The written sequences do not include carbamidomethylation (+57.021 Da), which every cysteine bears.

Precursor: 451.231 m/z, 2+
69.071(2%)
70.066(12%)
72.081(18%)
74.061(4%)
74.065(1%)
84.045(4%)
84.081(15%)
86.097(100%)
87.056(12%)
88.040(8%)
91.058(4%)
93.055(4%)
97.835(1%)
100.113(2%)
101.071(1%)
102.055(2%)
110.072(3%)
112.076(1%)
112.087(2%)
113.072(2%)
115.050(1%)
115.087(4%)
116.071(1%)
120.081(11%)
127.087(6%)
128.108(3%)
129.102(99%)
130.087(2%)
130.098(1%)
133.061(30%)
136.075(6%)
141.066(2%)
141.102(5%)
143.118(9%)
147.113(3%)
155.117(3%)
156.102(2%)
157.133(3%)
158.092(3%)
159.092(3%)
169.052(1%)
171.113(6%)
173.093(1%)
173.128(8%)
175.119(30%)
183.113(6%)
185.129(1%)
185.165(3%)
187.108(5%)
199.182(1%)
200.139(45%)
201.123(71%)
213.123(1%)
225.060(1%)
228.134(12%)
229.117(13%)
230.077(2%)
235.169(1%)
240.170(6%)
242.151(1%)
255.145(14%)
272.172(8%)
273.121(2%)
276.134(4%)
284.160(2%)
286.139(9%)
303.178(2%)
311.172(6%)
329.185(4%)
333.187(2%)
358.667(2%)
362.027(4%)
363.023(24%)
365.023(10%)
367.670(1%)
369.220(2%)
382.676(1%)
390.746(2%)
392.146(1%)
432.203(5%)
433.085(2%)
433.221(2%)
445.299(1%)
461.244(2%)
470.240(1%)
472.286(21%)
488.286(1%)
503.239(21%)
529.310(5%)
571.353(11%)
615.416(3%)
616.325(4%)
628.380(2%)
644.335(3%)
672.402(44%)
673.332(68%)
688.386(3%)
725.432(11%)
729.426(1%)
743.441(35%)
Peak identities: 175.119 y1 +R; 272.172 y2 +P; 432.203 y3 +C; 503.239 y4 +A; 616.325 y5 +L; 229.117 b2 +DI; 286.139 b3 +G; 158.092 y1-NH3; 255.145 y2-NH3; 88.040 a1; 201.123 a2; 242.151 int(GLA); 70.066 imm P; 86.097 imm L/I; 112.087 imm R-NH3
Plausible peptides:
* DIGLACPR - 0.98
Molecular formula: C37H64N12O12S; Theoretical neutral mass: 900.4487 Da; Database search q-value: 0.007; Protein: Carbamoyl phosphate synthase large chain (carB, P38100); Residues: 138-145; Precursor neutral mass: 900.447 Da

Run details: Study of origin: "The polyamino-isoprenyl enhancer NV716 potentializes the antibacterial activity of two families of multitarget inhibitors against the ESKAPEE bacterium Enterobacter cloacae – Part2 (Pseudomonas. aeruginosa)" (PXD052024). The biological material was derived from Pseudomonas aeruginosa BWHPSA046. Experimental condition: strain: PAO1; material: total cell lysate; extract: streptavidin enrichment of desthiobiotin-clicked proteins. Enzymatic digestion was performed using trypsin. Instrument | Q Exactive Plus. The software merged each recognised isotope cluster into one peak at charge 1.